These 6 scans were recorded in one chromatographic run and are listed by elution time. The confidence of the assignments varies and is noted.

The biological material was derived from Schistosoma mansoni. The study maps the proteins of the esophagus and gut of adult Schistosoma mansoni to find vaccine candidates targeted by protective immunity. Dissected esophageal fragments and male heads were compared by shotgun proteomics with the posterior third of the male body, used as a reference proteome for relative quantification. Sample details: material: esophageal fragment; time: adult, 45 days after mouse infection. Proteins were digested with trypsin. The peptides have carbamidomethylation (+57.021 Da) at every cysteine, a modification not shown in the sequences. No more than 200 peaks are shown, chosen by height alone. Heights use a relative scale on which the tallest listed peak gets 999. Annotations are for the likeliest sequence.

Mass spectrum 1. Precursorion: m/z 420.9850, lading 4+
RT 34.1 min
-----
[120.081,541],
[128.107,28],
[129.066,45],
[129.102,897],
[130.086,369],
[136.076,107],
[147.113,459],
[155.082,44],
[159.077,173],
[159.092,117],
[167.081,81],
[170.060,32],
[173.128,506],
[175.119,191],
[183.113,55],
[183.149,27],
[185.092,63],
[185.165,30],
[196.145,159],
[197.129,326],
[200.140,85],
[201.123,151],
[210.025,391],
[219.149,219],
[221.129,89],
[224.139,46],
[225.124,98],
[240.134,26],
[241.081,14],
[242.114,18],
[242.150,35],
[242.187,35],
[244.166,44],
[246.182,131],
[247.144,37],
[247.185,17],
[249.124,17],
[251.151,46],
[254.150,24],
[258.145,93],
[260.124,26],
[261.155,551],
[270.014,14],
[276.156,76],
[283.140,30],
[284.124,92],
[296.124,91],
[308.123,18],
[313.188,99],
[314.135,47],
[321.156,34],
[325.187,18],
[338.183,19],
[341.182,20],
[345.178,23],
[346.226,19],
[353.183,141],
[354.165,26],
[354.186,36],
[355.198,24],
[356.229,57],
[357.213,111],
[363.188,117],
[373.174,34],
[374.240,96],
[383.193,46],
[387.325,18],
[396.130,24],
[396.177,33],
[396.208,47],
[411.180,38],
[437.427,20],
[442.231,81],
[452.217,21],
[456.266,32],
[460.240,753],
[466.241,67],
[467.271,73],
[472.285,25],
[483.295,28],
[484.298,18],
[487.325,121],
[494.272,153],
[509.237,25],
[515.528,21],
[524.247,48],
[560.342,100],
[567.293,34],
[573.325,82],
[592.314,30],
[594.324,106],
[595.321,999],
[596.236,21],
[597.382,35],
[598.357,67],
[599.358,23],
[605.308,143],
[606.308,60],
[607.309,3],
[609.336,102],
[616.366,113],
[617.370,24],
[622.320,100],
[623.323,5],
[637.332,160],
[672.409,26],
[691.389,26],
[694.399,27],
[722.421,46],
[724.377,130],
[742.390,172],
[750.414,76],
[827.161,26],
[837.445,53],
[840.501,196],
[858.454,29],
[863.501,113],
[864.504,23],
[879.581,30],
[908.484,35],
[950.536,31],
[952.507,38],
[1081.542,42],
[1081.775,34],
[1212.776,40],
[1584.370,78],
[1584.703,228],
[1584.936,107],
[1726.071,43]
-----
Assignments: y1 at 147.113; y2 at 276.156; y3 at 363.188; y4 at 460.240; y5 at 573.325; y8 at 952.507; b2 at 159.077; b3 at 260.124; b8 at 858.454; y1-H2O at 129.102; y1-NH3 at 130.086; y2-H2O at 258.145; y3-H2O at 345.178; y4-H2O at 442.231; b3-H2O at 242.114; b4-H2O at 341.182
Peptide call: SATVLKEEHIIPSEK [confident, 99%]

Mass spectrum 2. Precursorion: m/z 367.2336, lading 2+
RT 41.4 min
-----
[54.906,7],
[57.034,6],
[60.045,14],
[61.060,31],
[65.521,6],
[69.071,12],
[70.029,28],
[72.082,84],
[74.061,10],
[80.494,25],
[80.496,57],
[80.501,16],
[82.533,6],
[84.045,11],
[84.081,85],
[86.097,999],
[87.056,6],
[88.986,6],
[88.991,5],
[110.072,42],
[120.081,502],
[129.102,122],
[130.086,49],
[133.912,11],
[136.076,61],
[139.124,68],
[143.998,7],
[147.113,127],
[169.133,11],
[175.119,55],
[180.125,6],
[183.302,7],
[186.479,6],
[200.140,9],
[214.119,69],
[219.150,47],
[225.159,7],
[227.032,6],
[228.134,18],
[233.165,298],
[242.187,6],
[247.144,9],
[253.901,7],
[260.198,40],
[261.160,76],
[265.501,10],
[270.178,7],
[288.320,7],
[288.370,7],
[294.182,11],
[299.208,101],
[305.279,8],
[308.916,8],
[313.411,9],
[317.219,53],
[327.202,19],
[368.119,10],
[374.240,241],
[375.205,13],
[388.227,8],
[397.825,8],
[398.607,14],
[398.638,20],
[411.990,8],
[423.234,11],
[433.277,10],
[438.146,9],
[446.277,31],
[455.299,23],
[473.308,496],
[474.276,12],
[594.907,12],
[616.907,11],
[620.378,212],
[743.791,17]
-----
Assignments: y1 at 147.113; y2 at 260.198; y3 at 317.219; y4 at 374.240; y5 at 473.308; y6 at 620.378; b2 at 261.160; b5 at 474.276; y1-H2O at 129.102; y1-NH3 at 130.086; y2-H2O at 242.187; y3-H2O at 299.208; a2 at 233.165; a5 at 446.277; VGG internal at 214.119; FV-CO internal at 219.150; GGL internal at 228.134; FV internal at 247.144; VGGL internal at 327.202; imm(V) at 72.082; imm(K-NH3) at 84.081; imm(L/I) at 86.097; imm(F) at 120.081
Peptide call: LFVGGLK [confident, 99%]

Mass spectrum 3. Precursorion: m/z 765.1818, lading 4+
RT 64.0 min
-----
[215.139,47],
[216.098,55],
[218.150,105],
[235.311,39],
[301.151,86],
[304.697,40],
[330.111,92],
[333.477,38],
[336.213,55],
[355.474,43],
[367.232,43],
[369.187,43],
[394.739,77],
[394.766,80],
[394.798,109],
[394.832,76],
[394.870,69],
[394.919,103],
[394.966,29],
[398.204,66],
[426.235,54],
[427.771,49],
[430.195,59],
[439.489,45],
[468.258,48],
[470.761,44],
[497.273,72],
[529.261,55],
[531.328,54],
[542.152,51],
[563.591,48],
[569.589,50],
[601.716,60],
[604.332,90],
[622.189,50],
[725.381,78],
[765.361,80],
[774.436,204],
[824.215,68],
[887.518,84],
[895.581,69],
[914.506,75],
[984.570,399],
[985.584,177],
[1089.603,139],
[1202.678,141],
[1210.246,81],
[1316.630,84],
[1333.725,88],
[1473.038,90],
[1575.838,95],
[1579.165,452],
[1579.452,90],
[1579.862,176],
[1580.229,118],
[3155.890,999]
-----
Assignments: y2 at 218.150; y5 at 604.332; y7 at 774.436; y8 at 887.518; y9 at 984.570; b4 at 398.204; b5 at 497.273; b7 at 725.381
Peptide call: PVSNVEVPSLQPVRDPVLFPLGLKEEAK [fairly confident, 90%]

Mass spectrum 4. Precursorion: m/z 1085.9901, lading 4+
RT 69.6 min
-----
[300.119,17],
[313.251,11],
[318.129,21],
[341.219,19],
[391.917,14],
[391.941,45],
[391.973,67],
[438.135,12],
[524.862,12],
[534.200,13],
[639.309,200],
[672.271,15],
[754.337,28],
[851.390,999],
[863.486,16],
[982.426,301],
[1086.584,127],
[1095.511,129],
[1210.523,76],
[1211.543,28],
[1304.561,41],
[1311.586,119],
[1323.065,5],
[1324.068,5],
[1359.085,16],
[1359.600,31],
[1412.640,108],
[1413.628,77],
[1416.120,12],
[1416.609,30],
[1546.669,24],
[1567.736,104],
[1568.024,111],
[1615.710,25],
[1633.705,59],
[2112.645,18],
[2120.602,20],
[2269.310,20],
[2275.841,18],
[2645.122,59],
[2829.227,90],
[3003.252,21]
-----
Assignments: y5 at 639.309; y6 at 754.337; y7 at 851.390; y8 at 982.426; y9 at 1095.511; y10 at 1210.523; y11 at 1311.586; y12 at 1412.640; b3 at 341.219; TTD-H2O internal at 300.119; TTD internal at 318.129
Peptide call: LINYSM[Oxidation]DHSQDELSPFHAETDVVANVTTDLMPDFTESR [tentative, 40%]; alternatively LINYSMDHSQDELSPFH[Oxidation]AETDVVANVTTDLMPDFTESR [doubtful, 15%]; alternatively LINYSMDHSQDELSP[Oxidation]FHAETDVVANVTTDLMPDFTESR [doubtful, 5%]
These differ only in where the modification sits.

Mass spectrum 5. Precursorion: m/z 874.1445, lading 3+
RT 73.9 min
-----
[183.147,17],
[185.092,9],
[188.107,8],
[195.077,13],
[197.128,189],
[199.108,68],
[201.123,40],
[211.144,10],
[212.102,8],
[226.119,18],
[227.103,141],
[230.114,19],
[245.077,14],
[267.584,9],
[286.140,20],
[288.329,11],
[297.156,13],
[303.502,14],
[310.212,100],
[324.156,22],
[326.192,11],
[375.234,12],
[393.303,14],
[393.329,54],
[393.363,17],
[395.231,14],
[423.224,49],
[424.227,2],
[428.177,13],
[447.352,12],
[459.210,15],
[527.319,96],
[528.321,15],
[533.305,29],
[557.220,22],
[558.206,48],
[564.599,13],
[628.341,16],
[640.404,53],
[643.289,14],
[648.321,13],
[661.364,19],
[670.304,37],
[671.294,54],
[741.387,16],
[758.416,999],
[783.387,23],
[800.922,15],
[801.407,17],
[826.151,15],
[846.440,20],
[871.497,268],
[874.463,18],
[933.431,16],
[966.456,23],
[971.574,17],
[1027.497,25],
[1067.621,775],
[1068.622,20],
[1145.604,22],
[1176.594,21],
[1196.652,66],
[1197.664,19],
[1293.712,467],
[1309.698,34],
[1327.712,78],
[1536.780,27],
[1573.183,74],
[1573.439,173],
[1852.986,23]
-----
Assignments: y3 at 375.234; y5 at 533.305; y6 at 661.364; y7 at 758.416; y8 at 871.497; y10 at 1067.621; y11 at 1196.652; y12 at 1293.712; b2 at 230.114; b7 at 801.407; b12 at 1327.712; y7-NH3 at 741.387; b2-H2O at 212.102; b4-H2O at 428.177; b5-H2O at 557.220; b5-NH3 at 558.206; b6-H2O at 670.304; b6-NH3 at 671.294; b7-H2O at 783.387; b9-NH3 at 1027.497; b12-H2O at 1309.698; b14-NH3 at 1536.780; LP-CO internal at 183.147; PV internal at 197.128; PE-CO internal at 199.108; SI internal at 201.123; LP internal at 211.144; PQ internal at 226.119; PE internal at 227.103; DE internal at 245.077; DLG internal at 286.140; PQA internal at 297.156; PVL internal at 310.212; PEP internal at 324.156; PEPV internal at 423.224; TDEL internal at 459.210; PEPV internal isotope at 424.227; y10 isotope at 1068.622; y11 isotope at 1197.664
Peptide call: QTTDELLKDLGLPEPVLPQASSIR [fairly confident, 90%]

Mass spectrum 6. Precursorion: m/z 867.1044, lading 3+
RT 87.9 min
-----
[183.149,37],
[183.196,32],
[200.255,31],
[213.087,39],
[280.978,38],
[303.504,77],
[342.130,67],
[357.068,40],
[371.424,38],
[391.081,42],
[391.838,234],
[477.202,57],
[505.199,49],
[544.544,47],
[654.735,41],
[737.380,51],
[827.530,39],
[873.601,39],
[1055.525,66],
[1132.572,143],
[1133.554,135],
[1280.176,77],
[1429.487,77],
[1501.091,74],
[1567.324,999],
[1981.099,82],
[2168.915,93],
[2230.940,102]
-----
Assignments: y10 at 1132.572; b2 at 213.087; b3 at 342.130; b4 at 505.199
Peptide call: [Gln->pyro-Glu]-QTEYLPPLSINDLPLSLECGQTK [tentative, 60%]